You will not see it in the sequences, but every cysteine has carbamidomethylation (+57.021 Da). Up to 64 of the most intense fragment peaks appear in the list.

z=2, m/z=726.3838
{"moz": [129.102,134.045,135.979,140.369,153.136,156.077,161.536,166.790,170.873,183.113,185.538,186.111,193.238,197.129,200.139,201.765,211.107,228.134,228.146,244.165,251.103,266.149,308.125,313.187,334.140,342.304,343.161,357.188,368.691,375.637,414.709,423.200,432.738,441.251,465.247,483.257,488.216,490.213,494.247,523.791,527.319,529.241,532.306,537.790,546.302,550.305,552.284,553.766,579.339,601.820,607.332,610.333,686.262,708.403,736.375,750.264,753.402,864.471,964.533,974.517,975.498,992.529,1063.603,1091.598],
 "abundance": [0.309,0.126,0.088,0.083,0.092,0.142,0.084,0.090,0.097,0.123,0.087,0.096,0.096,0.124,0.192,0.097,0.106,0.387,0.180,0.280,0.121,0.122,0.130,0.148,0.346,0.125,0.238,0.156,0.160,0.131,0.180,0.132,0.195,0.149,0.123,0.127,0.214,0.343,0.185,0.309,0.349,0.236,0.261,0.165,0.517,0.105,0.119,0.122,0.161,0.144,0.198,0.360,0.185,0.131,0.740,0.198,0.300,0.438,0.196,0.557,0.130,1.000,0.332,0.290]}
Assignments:
mz,ion
134.05,y_1 +D
228.15,b_2 +AR
357.19,b_3 +E
494.25,b_4 +H
607.33,b_5 +L
736.38,b_6 +E
368.69,b_6²⁺
864.47,b_7 +K
432.74,b_7²⁺
992.53,b_8 +Q
1091.60,b_9 +V
546.30,b_9²⁺
610.33,b_10²⁺ +Q
343.16,y_3-H2O
414.71,y_7-NH3²⁺
974.52,b_8-H2O
975.50,b_8-NH3
537.79,b_9-NH3²⁺
601.82,b_10-NH3²⁺
579.34,a_5
964.53,a_8
1063.60,a_9
200.14,internal QV-CO
228.13,internal QV
Candidate peptides:
* AREHLEKQVQVD 0.99
Molecular formula: C61H102N20O21 | Calculated monoisotopic mass: 1450.7528 Da | Intensity explained: 53% | Cleavages seen: 10 of 11 | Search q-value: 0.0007 | Species: Caenorhabditis elegans | Neutral mass: 1450.753 Da | Cleavage: one end was not made by the enzyme

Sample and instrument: The sample was obtained from Caenorhabditis elegans. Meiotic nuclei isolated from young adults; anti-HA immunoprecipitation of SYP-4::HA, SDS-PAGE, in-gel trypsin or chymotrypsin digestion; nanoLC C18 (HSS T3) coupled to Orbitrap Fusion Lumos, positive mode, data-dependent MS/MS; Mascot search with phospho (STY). Sample conditions: strain: syp-4::ha(ie29); gfp::cosa-1(meIs8); genotype: HA-tagged SYP-4, GFP-tagged COSA-1; material: meiotic nuclei from germline; time: young adult (48 hours after L1); medium: peptone-enriched nematode growth medium with E. coli OP50; treatment: bait: anti-HA antibody (SYP-4::HA); extract: anti-HA immunoprecipitation, in-gel digestion. Digestion was done with chymotrypsin.